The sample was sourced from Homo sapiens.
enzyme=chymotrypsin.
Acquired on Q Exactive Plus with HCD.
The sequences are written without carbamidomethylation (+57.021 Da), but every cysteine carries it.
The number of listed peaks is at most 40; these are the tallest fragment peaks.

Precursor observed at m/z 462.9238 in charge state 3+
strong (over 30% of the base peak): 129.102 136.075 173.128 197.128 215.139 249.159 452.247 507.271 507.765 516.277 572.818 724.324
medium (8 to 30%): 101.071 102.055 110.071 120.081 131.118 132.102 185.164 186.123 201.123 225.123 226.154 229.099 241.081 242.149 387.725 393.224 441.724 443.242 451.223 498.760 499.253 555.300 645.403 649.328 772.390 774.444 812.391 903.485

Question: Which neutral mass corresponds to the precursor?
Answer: The calculation (m/z − 1.00728) × 3 returns 1385.750 Da.

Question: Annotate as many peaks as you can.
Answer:
- y(1)+ +L, 132.102
- y(5)+, 645.403
- y(6)+ +E, 774.444
- y(6)++, 387.725
- y(7)+ +E, 903.485
- y(7)++, 452.247
- y(8)++ +Q, 516.277
- y(9)++ +L, 572.818
- y(7)-H2O++, 443.242
- y(8)-H2O++, 507.271
- y(8)-NH3++, 507.765
- b(2)-H2O+, 225.123
- a(1)+, 102.055
- a(2)+, 215.139
- LQ internal, 242.149
- immonium Q, 101.071

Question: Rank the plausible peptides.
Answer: ELLQEETRQKL
ID confidence: confident, 99%
Alternatives: none close

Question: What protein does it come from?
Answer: Myosin-10 (MYH10, P35580), residues 1322 to 1332; it is shared, with other genes numbering 1.

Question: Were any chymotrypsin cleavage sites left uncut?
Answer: No cut occurred after L2 and L3, so the count is 2.

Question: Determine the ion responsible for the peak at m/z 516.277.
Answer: That peak, m/z 516.277, is y(8)++: the last 8 residues (QEETRQKL), charge 2+.

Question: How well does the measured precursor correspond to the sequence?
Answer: The theoretical m/z is 462.9244, which gives an error of -1.3 ppm.